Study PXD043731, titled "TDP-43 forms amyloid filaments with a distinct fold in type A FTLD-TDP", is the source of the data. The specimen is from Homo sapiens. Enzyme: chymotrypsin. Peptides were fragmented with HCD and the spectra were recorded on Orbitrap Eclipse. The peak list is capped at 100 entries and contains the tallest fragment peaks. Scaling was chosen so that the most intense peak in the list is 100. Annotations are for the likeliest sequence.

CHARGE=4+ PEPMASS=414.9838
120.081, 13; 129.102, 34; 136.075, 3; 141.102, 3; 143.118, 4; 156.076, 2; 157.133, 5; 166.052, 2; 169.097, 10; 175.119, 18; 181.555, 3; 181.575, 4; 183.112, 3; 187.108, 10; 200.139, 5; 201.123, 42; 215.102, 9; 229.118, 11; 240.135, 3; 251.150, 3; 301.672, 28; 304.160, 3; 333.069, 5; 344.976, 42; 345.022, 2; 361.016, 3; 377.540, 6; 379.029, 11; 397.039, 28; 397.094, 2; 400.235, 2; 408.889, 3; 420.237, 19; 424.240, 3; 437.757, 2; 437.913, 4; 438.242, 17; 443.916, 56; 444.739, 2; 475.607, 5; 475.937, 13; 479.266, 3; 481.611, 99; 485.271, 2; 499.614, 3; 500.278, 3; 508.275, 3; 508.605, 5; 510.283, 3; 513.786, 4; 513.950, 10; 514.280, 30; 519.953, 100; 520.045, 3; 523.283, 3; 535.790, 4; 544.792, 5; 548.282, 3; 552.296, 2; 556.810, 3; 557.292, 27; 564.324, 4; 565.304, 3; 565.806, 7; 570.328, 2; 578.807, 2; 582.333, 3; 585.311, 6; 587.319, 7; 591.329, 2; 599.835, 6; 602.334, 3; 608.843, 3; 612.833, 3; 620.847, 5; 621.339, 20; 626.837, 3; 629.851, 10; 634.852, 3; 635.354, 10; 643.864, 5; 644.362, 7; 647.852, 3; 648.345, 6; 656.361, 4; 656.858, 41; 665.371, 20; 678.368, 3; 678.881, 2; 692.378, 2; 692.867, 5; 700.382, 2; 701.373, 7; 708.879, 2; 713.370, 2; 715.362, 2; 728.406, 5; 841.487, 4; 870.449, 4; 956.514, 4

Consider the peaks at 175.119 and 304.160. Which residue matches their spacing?
It works out to 129.041, which fits glutamate (E) (residue mass 129.043).

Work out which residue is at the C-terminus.
R = arginine.

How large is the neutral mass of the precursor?
That works out to 1655.906 Da: (m/z − 1.00728) × 4.

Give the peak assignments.
175.119 y1 +R; 304.160 y2 +E; 602.334 y5 +AAR; 301.672 y5 2+; 565.806 y10 2+; 377.540 y10 3+; 629.851 y11 2+ +K; 420.237 y11 3+; 665.371 y12 2+ +A; 443.916 y12 3+; 481.611 y13 3+ +L; 519.953 y14 3+ +D; 215.102 b2 +VD; 585.311 y5-NH3; 713.370 y6-H2O; 870.449 y8-NH3; 557.292 y10-NH3 2+; 620.847 y11-H2O 2+; 621.339 y11-NH3 2+; 656.361 y12-H2O 2+; 656.858 y12-NH3 2+; 187.108 a2; 200.139 int AK; 201.123 int DL-CO; 229.118 int DL

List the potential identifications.
VDLAKSRGVEAARER
Chance of being right: 99%
Alternatives: n/a

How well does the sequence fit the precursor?
The calculated m/z is 414.9840, so the error is -0.4 ppm.